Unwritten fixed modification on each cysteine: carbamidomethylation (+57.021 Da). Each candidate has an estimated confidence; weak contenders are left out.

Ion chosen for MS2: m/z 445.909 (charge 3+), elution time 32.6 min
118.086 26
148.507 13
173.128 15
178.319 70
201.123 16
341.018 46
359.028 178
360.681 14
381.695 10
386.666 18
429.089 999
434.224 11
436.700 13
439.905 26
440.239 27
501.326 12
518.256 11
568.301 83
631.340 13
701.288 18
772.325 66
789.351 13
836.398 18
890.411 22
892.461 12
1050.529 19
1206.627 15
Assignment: SLTDSSVELTRK (0.90)
Modified residues: none | Elemental formula: C55H98N16O22 | Calculated monoisotopic mass: 1334.7042 Da | Share of listed intensity explained: 14% | Cleavages seen: 5 of 11 | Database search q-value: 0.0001 | Observed mass: 1334.705 Da
Annotation: {"y10²⁺": 568.30, "p-H2O³⁺ isotope": 440.24, "p-H2O³⁺": 439.91, "c10": 1050.53, "c8": 836.40, "b2": 201.12, "c11": 1206.63, "a2": 173.13, "z4": 501.33, "c4": 434.22}

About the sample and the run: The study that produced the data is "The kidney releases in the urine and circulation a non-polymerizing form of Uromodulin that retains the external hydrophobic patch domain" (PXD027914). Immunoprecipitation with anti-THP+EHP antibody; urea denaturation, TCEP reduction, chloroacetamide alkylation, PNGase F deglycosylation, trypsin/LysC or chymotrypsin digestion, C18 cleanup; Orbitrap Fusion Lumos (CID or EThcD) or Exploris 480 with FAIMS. The sample: organism: Homo sapiens; method: Orbitrap Fusion Lumos, trypsin digest, EThcD. The peptides come from proteins digested with trypsin. Fragmentation = EThcD.